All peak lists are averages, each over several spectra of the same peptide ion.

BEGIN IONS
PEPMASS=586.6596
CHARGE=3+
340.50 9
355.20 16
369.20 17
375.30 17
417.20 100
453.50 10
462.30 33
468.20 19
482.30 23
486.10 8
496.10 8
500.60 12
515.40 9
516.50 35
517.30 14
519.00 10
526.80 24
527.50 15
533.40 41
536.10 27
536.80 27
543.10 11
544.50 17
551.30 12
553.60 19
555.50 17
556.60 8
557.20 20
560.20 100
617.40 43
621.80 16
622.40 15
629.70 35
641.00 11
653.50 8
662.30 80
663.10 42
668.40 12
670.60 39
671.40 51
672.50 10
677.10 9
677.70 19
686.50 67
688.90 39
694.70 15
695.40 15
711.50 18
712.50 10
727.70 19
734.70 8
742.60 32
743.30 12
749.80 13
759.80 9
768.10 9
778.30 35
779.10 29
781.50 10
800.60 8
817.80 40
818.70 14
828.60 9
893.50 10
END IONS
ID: LAAILVSEDSAATVIER, probable
PTMs: none
Monoisotopic mass: 1756.9571 Da
Intensity explained: 24%
Protein: Aminopeptidase 1 (ape1, Q9USX1)
Position in protein: 293-309
Protein's organism: Schizosaccharomyces pombe
Assigned peaks: 417.20 = y3, 671.40 = b14(2+), 617.40 = y5, 516.50 = y4, 536.10 = b11(2+), 482.30 = b5, 369.20 = b4, 621.80 = b13(2+), 695.40 = y13(2+), 500.60 = b10(2+), 668.40 = b7

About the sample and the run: Species sampled: Schizosaccharomyces pombe. The data were collected using CID fragmentation. Low-resolution MS/MS; allow 0.5 m/z on fragment masses.